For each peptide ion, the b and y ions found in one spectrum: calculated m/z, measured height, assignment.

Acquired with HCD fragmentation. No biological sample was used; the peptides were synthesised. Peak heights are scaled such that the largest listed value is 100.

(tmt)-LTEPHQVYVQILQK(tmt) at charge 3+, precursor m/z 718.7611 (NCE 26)
```
376.276 / 24 "y1"
404.232 / 12 "b5 2+"
429.784 / 2 "y5 2+"
468.261 / 69 "b6 2+"
504.334 / 48 "y2"
517.795 / 85 "b7 2+"
573.345 / 29 "b3"
599.327 / 79 "b8 2+"
617.418 / 65 "y3"
648.861 / 60 "b9 2+"
670.397 / 2 "b4"
674.414 / 2 "y9 2+"
712.890 / 100 "b10 2+"
730.502 / 36 "y4"
742.943 / 1 "y10 2+"
769.432 / 65 "b11 2+"
791.469 / 21 "y11 2+"
807.456 / 15 "b5"
825.974 / 24 "b12 2+"
858.561 / 45 "y5"
890.004 / 10 "b13 2+"
935.515 / 3 "b6"
957.629 / 23 "y6"
1034.583 / 4 "b7"
1120.693 / 27 "y7"
1197.646 / 2 "b8"
1219.761 / 10 "y8"
1296.715 / 3 "b9"
1347.820 / 3 "y9"
```

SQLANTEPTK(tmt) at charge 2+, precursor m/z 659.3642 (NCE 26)
```
216.098 / 34 "b2"
329.182 / 26 "b3"
376.276 / 5 "y1"
400.219 / 16 "b4"
514.262 / 5 "b5"
551.819 / 6 "y8 2+"
574.376 / 100 "y3"
615.310 / 8 "b6"
703.419 / 29 "y4"
744.352 / 9 "b7"
804.466 / 20 "y5"
918.509 / 29 "y6"
989.547 / 19 "y7"
1102.631 / 6 "y8"
```

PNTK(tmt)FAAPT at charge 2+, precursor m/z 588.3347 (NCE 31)
```
120.066 / 1 "y1"
212.103 / 11 "b2"
217.118 / 100 "y2"
288.155 / 12 "y3"
313.151 / 5 "b3"
335.708 / 25 "b4 2+"
409.242 / 14 "b5 2+"
444.761 / 11 "b6 2+"
480.279 / 14 "b7 2+"
528.806 / 7 "b8 2+"
670.409 / 15 "b4"
817.477 / 16 "b5"
863.519 / 6 "y6"
888.514 / 50 "b6"
959.551 / 98 "b7"
964.567 / 7 "y7"
1078.609 / 4 "y8"
```

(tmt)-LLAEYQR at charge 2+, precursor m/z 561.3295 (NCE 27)
```
175.119 / 65 "y1"
303.178 / 3 "y2"
343.254 / 49 "b1"
456.338 / 25 "b2"
466.241 / 61 "y3"
527.375 / 24 "b3"
595.283 / 7 "y4"
656.418 / 100 "b4"
666.321 / 18 "y5"
779.405 / 35 "y6"
819.481 / 29 "b5"
947.540 / 25 "b6"
```

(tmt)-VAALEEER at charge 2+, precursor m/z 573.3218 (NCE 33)
```
175.119 / 66 "y1"
304.162 / 100 "y2"
329.239 / 36 "b1"
400.276 / 17 "b2"
433.204 / 22 "y3"
471.313 / 31 "b3"
562.247 / 4 "y4"
584.397 / 36 "b4"
675.331 / 4 "y5"
713.440 / 44 "b5"
746.368 / 9 "y6"
817.405 / 31 "y7"
842.482 / 51 "b6"
971.525 / 20 "b7"
```

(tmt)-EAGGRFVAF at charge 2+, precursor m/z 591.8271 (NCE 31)
```
166.086 / 27 "y1"
237.123 / 32 "y2"
350.701 / 54 "b5 2+"
359.213 / 44 "b1"
424.235 / 22 "b6 2+"
430.250 / 21 "b2"
473.769 / 44 "b7 2+"
487.271 / 8 "b3"
509.288 / 76 "b8 2+"
544.293 / 11 "b4"
753.404 / 25 "y7"
824.441 / 100 "y8"
```

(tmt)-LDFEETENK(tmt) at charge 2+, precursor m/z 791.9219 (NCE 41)
```
343.254 / 28 "b1"
376.276 / 25 "y1"
458.281 / 100 "b2"
490.319 / 26 "y2"
563.285 / 2 "y7 2+"
605.350 / 18 "b3"
619.361 / 11 "y3"
720.409 / 15 "y4"
734.392 / 30 "b4"
849.452 / 9 "y5"
863.435 / 24 "b5"
964.482 / 8 "b6"
978.494 / 5 "y6"
1093.525 / 7 "b7"
1125.562 / 7 "y7"
1207.568 / 4 "b8"
1240.589 / 6 "y8"
```

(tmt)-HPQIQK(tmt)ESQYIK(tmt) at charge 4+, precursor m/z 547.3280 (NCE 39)
```
184.118 / 3 "b1 2+"
245.184 / 1 "y2 2+"
296.674 / 49 "b3 2+"
353.216 / 8 "b4 2+"
367.229 / 100 "b1"
376.276 / 67 "y1"
397.585 / 10 "b6 3+"
417.245 / 4 "b5 2+"
440.599 / 10 "b7 3+"
464.282 / 5 "b2"
469.610 / 7 "b8 3+"
489.360 / 41 "y2"
512.296 / 4 "b9 3+"
592.340 / 15 "b3"
595.874 / 3 "b6 2+"
607.361 / 1 "y11 3+"
652.423 / 28 "y3"
660.395 / 6 "b7 2+"
677.411 / 14 "y7 2+"
703.911 / 4 "b8 2+"
705.424 / 4 "b4"
741.440 / 14 "y8 2+"
767.941 / 6 "b9 2+"
780.482 / 5 "y4"
797.982 / 12 "y9 2+"
833.483 / 1 "b5"
862.011 / 1 "y10 2+"
867.514 / 5 "y5"
996.556 / 2 "y6"
```

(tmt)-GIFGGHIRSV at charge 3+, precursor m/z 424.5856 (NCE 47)
```
118.086 / 2 "y1"
205.118 / 4 "y2"
287.192 / 100 "b1"
306.185 / 3 "y5 2+"
361.219 / 11 "y3"
400.276 / 66 "b2"
474.303 / 20 "y4"
547.344 / 11 "b3"
604.366 / 11 "b4"
611.362 / 3 "y5"
661.387 / 7 "b5"
668.384 / 2 "y6"
725.405 / 4 "y7"
```